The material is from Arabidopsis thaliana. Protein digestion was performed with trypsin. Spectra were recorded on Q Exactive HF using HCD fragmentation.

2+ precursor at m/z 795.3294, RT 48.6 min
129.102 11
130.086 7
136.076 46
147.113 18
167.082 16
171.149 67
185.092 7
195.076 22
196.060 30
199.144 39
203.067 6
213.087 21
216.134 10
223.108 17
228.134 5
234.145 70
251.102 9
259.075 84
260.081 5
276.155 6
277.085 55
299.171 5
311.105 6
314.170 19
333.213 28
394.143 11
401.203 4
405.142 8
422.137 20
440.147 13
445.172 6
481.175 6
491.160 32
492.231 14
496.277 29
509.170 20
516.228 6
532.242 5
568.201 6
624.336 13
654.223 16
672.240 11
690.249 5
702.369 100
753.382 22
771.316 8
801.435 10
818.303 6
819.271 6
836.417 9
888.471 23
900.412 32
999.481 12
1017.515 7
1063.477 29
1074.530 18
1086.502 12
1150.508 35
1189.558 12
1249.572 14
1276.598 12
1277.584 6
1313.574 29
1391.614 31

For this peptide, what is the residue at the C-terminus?
It is lysine (K).

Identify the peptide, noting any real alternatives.
EM[+15.9949]YSYM[+15.9949]EQYVSK (99%)

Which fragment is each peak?
147.113 y1 +K, 234.145 y2 +S, 333.213 y3 +V, 496.277 y4 +Y, 624.336 y5 +Q, 753.382 y6 +E, 900.412 y7 +M[+15.9949], 1063.477 y8 +Y, 532.242 y8++, 1150.508 y9 +S, 1313.574 y10 +Y, 277.085 b2 +EM[+15.9949], 440.147 b3 +Y, 690.249 b5 +SY, 129.102 y1-H2O, 130.086 y1-NH3, 216.134 y2-H2O, 836.417 y7-CH4SO, 999.481 y8-CH4SO, 1249.572 y10-CH4SO, 213.087 b2-CH4SO, 259.075 b2-H2O, 422.137 b3-H2O, 509.170 b4-H2O, 672.240 b5-H2O, 819.271 b6-H2O, 223.108 internal YS-CO, 251.102 internal YS, 311.105 internal M[+15.9949]Y, 405.142 internal M[+15.9949]EQ, 136.076 Y immonium

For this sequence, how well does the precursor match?
Calculated m/z 795.3286 implies an error of +1.1 ppm.

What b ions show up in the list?
b2, b3 and b5.

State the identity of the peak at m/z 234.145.
The signal at m/z 234.145 corresponds to y2, namely the last 2 residues (SK), charge 1+.

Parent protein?
Monolignol oxidoreductase AtBBE-like 13 (At1g30760, Q93ZA3), residues 461 to 472 (other genes whose proteins hold it: 4).